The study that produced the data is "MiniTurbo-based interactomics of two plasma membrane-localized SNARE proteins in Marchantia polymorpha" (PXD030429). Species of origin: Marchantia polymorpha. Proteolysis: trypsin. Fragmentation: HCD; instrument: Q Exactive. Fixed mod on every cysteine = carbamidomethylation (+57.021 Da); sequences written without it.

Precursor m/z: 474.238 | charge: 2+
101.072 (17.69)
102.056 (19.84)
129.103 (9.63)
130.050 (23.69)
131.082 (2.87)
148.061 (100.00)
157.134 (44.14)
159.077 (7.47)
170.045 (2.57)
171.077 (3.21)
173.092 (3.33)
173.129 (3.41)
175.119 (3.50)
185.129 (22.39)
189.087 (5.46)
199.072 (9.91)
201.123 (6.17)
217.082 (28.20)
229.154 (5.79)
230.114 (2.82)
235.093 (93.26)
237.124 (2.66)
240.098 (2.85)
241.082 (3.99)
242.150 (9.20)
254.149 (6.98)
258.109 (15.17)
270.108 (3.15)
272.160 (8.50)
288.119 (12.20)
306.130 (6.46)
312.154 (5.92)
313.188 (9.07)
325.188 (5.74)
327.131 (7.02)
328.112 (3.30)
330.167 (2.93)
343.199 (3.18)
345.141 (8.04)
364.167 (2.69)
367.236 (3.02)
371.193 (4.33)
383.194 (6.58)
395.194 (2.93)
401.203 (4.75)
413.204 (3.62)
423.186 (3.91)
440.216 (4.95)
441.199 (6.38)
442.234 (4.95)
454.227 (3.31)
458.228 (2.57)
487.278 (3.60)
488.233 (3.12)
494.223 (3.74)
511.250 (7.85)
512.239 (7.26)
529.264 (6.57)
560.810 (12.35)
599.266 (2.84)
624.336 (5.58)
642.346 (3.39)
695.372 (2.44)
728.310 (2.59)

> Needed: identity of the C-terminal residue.
E, that is, glutamate.

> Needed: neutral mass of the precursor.
Neutral mass: 946.461 Da; formula: (m/z − 1.00728) × 2.

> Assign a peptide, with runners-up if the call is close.
ALQESLASE (high)

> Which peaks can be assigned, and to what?
101.07: imm. Q | 102.06: imm. E | 130.05: y1-H2O+ | 131.08: internal AS-CO | 148.06: y1+ | 157.13: a2+ | 159.08: internal AS | 173.13: internal SL-CO | 185.13: b2+ | 201.12: internal SL | 217.08: y2-H2O+ | 230.11: internal QE-CO | 235.09: y2+ | 240.10: internal QE-H2O | 242.15: internal LQ | 254.15: internal SLA-H2O | 258.11: internal QE | 272.16: internal SLA | 288.12: y3-H2O+ | 306.13: y3+ | 312.15: internal ESL-H2O | 313.19: b3+ | 327.13: internal QES-H2O | 330.17: internal ESL | 345.14: internal QES | 371.19: internal LQE | 401.20: y4-H2O+ | 442.23: b4+ | 458.23: internal LQES | 488.23: y5-H2O+ | 511.25: b5-H2O+ | 512.24: b5-NH3+ | 529.26: b5+ | 624.34: b6-H2O+ | 642.35: b6+ | 695.37: b7-H2O+

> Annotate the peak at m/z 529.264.
The identity of the m/z 529.264 peak is b5+: the first 5 residues (ALQES), charge 1+.

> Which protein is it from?
F-ATPase gamma subunit (Mp_5g19870, A0AAF6BK76), residues 327 to 335; the same sequence is also encoded elsewhere (other genes: 1).

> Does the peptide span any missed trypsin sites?
None present.